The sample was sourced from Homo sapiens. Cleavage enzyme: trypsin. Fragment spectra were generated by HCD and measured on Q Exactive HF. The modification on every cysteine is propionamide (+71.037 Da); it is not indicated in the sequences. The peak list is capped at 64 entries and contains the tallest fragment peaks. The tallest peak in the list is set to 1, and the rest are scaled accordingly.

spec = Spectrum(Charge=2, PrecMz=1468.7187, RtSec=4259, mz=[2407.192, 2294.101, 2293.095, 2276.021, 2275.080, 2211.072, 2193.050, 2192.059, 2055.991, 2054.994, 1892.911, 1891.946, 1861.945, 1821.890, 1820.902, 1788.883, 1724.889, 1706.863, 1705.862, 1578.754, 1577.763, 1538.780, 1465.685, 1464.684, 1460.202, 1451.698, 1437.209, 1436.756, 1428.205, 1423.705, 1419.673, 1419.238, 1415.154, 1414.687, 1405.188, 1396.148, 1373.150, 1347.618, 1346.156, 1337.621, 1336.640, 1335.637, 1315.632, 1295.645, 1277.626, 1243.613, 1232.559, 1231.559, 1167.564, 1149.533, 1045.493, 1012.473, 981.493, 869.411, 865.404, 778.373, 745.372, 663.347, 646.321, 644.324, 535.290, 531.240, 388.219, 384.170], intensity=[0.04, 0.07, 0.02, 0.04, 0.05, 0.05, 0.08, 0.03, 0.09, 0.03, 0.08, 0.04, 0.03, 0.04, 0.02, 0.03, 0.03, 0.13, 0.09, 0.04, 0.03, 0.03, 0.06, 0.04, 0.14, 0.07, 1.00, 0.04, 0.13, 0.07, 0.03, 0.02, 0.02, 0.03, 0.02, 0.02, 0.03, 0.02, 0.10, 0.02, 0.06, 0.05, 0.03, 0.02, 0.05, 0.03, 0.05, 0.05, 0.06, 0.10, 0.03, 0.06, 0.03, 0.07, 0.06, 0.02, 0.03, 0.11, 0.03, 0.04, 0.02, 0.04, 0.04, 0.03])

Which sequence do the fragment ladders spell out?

The precursor sits at m/z 1468.7187 with charge 2+, so the neutral mass is 2935.423 Da.

Take water plus a proton (19.018) as the start and read the y series from the C-terminus:
y(n) 388.219: +369.201 = residues not identified by this step
y(n) 535.290: +147.071 = F
y(n) 663.347: +128.057 = Q
y(n) 778.373: +115.026 = D
y(n) 865.404: +87.031 = S
y(n) 1012.473: +147.069 = F
y(n) 1149.533: +137.060 = H
y(n) 1335.637: +186.104 = a gap that may be S + V (this step gives no order)
y(n) 1464.684: +129.047 = E
y(n) 1577.763: +113.079 = L/I
y(n) 1705.862: +128.099 = K
y(n) 1820.902: +115.040 = D
y(n) 2054.994: +234.092 = a gap that may be A + Y, or F + S, or H + P (this step gives no order)
y(n) 2192.059: +137.065 = H
y(n) 2293.095: +101.036 = T
Spacing between the final y ion and MH+: 643.34 = residues not identified by this step

Here is the b series, read from the N-terminus and starting from a proton (1.007):
b(n) 384.170: +383.163 = residues not identified by this step
b(n) 531.240: +147.070 = F
b(n) 644.324: +113.084 = L/I
b(n) 745.372: +101.048 = T
b(n) 1045.493: +300.121 = a gap that may be H + Y, or N + W (this step gives no order)
b(n) 1231.559: +186.066 = a gap that may be W, or A + D, or E + G (this step gives no order)

The complement of y 2054.994 lies 163.05 from b 1045.493: Y
The complement of y 1820.902 lies 71.04 from b 1045.493: A

Combined: [gap 383.163]FLTHYADKLE[gap 186.104]HFSDQF[gap 369.201]. These steps give only the mass of each gap. Leu and Ile weigh the same, so both are written L.

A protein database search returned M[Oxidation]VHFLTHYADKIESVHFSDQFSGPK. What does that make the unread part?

383.163 = M[Oxidation]VH (calculated 383.163)
186.104 = SV (calculated 186.100)
369.201 = SGPK (calculated 369.201)
Whole peptide: calculated 2935.396 Da, measured 2935.423.

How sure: 99%
Explained peaks: p-NH3^2 = 1460.202 | y15 iso1 = 1706.863 | y6 = 663.347 | y10 = 1149.533 | y15 = 1705.862 | y8 = 865.404 | y9 = 1012.473 | y23-H2O^2 = 1336.640 | y13 iso1 = 1465.685 | b10-CH4SO = 1167.564 | b10 iso1 = 1232.559 | y12 = 1335.637 | b10 = 1231.559 | y20-H2O = 2275.080 | y14 iso1 = 1578.754 | y13 = 1464.684 | b4 = 531.240 | y4 = 388.219 | y16 iso1 = 1821.890 | b5 = 644.324 | y18 = 2054.994 | y14 = 1577.763 | y19 = 2192.059 | b8 = 1045.493 | y6-NH3 = 646.321 | b3 = 384.170 | b8-CH4SO = 981.493 | b6 = 745.372 | y5 = 535.290 | y20 = 2293.095 | y7 = 778.373 | y16 = 1820.902